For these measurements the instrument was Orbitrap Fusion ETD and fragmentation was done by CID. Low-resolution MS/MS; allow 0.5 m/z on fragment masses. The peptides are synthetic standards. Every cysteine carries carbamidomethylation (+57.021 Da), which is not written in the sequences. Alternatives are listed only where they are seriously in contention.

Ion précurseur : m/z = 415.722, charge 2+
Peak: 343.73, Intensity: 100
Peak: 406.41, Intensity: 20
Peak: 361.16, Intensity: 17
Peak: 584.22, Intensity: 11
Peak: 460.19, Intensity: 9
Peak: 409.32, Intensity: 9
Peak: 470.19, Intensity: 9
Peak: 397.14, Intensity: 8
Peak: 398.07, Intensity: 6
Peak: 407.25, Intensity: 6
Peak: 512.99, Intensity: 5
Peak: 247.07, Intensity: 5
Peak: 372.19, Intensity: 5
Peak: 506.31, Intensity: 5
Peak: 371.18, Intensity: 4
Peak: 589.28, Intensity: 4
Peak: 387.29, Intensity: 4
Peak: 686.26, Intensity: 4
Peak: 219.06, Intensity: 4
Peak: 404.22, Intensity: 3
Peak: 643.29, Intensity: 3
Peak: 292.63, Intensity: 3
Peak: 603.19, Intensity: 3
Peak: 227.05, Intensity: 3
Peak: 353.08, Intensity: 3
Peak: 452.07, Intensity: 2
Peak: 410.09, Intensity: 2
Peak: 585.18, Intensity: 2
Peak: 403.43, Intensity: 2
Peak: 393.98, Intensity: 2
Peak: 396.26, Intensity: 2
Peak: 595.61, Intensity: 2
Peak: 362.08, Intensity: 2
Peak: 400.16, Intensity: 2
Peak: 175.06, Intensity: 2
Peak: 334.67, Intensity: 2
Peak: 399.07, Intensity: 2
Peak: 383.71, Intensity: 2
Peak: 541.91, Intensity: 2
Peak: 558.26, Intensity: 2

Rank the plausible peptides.
SGPEVSVR
How sure: firm

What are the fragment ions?
343.73	y6(2+)
406.41	prec-H2O(2+)
361.16	y3
460.19	y4
470.19	b5
372.19	y7(2+)
371.18	b4
589.28	y5
686.26	y6
353.08	b4-H2O
452.07	b5-H2O
362.08	y3 M+1
175.06	y1

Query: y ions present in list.
y1, y3, y4, y5, y6 and y7.